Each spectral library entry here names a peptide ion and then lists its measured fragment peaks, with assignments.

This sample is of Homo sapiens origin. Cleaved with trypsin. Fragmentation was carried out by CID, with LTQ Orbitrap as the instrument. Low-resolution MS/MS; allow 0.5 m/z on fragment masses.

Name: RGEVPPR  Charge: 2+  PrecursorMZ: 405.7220
129.19, int 4 <a1>
130.11, int 3
140.17, int 7
157.23, int 8 <y1-H2O>
158.11, int 8
169.13, int 10
175.11, int 27 <y1>
197.17, int 12 <b2-NH3>
210.53, int 3
211.17, int 4
212.20, int 14
214.24, int 5 <b2>
224.75, int 4
238.48, int 3
239.39, int 3
240.26, int 3
255.29, int 25 <y2-NH3>
256.33, int 4
261.66, int 4
265.04, int 4
270.20, int 4
272.28, int 7 <y2>
276.19, int 5
282.40, int 5
284.33, int 9
291.28, int 4
292.19, int 9
298.49, int 15
306.41, int 3
308.20, int 15
309.25, int 16
310.41, int 5
311.74, int 8
315.30, int 20 <a3>
316.31, int 4
317.57, int 8
325.30, int 3 <b3-H2O>
326.37, int 35
327.37, int 4
333.42, int 3
334.26, int 13
335.30, int 3
337.99, int 4
339.10, int 3
343.29, int 79 <b3>
344.18, int 5
347.20, int 4
351.38, int 10 <y3-H2O>
352.35, int 51 <y3-NH3>
357.04, int 9
357.98, int 6
360.44, int 8
361.37, int 4
362.56, int 7
363.73, int 4
366.54, int 11
367.79, int 5
369.38, int 46 <y3>
370.23, int 7 <y3 13C>
370.92, int 6
372.24, int 4
373.27, int 3
374.15, int 5
375.29, int 20
376.16, int 11
378.55, int 3
379.38, int 6
381.59, int 5
382.74, int 3
414.38, int 29 <a4>
425.33, int 49 <b4-NH3>
426.35, int 5 <b4-NH3 13C>
442.35, int 100 <b4>
443.45, int 8 <b4 13C>
447.68, int 3
448.33, int 3
451.50, int 5
468.36, int 72 <y4>
469.34, int 5 <y4 13C>
493.36, int 3
494.42, int 7
507.64, int 3
517.03, int 5
522.34, int 10 <b5-NH3>
539.35, int 10 <b5>
540.40, int 3 <b5 13C>
557.44, int 5
558.42, int 3
597.46, int 15 <y5>
599.51, int 12
608.49, int 3
619.33, int 8
620.53, int 6
636.44, int 15 <b6>
637.53, int 6 <b6 13C>
653.44, int 3
654.51, int 46 <y6>
655.55, int 5 <y6 13C>
751.55, int 23
752.59, int 4
Confidence: high, 99%